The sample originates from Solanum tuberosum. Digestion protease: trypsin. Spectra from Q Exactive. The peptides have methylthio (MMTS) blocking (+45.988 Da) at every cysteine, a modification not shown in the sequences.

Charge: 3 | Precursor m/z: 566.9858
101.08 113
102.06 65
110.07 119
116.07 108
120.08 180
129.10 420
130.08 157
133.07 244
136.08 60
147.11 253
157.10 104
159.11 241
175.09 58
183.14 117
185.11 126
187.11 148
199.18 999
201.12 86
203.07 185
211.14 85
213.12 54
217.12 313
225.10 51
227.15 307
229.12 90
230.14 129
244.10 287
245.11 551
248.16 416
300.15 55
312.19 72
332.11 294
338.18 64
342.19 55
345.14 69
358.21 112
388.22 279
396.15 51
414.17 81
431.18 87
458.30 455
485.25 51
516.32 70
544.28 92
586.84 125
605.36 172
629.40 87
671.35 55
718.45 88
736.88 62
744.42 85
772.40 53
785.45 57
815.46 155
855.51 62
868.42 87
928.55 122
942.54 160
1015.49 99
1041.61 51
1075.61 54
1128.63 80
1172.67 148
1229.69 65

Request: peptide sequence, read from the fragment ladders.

Precursor m/z 566.9858 at 3+ works out to 1697.936 Da neutral mass.

Series: y; read from: C-terminus; start: water plus a proton (19.018):
y1 147.11: +128.09 = K
y2 248.16: +101.05 = T
y4 458.30: +210.14 = possibly L/I + P (order not shown)
y5 605.36: +147.06 = F
y6 718.45: +113.09 = L/I
y7 855.51: +137.06 = H
y8 942.54: +87.03 = S
y9 1041.61: +99.07 = V
y10 1128.63: +87.02 = S
y11 1229.69: +101.06 = T
Mass difference, last y ion to MH+: 469.25 = residues not identified by this step

Putting the steps together: (469.25 Da)TSVSHLF(210.14 Da)TK. This is not a full sequence. Read L as L or I.

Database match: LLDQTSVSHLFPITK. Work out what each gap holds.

The gap of 469.25 is LLDQ, calculated 469.254.
The gap of 210.14 is PI, calculated 210.137.
Its calculated mass is 1697.935 Da, and the precursor gives 1697.936.

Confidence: 0.99
Marked peaks: a2 199.18, y4 458.30, y2 248.16, y1 147.11, imm. F 120.08, y5 605.36, y8 942.54, imm. H 110.07, int(LFP) 358.21, y2-NH3++ 116.07, y6 718.45, y10 1128.63, int(DQT) 345.14, y11 1229.69, int(SHL) 338.18, y7 855.51, y9 1041.61, int(SHLF) 485.25